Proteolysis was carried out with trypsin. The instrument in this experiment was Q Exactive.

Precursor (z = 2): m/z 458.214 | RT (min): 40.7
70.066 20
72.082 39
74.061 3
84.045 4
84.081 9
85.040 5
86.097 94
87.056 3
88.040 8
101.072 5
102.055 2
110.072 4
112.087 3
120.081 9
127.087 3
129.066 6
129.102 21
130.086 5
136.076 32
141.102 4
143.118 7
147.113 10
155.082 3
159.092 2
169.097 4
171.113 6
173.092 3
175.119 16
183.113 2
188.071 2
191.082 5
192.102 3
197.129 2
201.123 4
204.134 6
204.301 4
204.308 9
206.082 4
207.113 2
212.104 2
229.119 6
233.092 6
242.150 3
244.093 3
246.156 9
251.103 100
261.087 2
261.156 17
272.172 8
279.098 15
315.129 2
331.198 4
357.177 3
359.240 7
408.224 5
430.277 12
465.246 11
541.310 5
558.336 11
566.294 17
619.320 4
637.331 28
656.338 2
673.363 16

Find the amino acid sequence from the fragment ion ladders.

For precursor m/z 458.214 and charge 2+: neutral mass 914.413 Da.

y ladder as read from the C-terminus, with water plus a proton (19.018) as the base:
y1 147.113: +128.095 = K
y2 204.134: +57.021 = G
y3 261.156: +57.022 = G
y4 408.224: +147.068 = F
y5 465.246: +57.022 = G
y6 566.294: +101.048 = T
y7 637.331: +71.037 = A
The whole peptide (MH+) lies 278.09 above the last y ion, matching maybe D + Y, or F + M, or M + M(+15.99); order not shown

Combined: <gap 278.09>ATGFGGK. These steps give only the mass of each gap.

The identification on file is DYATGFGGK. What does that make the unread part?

Gap 278.09 -> DY (278.090)
Its calculated mass is 914.413 Da, and the precursor gives 914.413.

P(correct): 99%
What each peak is: Imm-T (74.061), Imm-K-NH3 (84.081), a1 (88.040), Imm-F (120.081), y1-H2O (129.102), y1-NH3 (130.086), Imm-Y (136.076), y1 (147.113), int AT-H2O (155.082), int AT (173.092), y2 (204.134), a2 (251.103), b2-H2O (261.087), y3 (261.156), b2 (279.098), y4 (408.224), y5 (465.246), y6 (566.294), y7-H2O (619.320), y7 (637.331)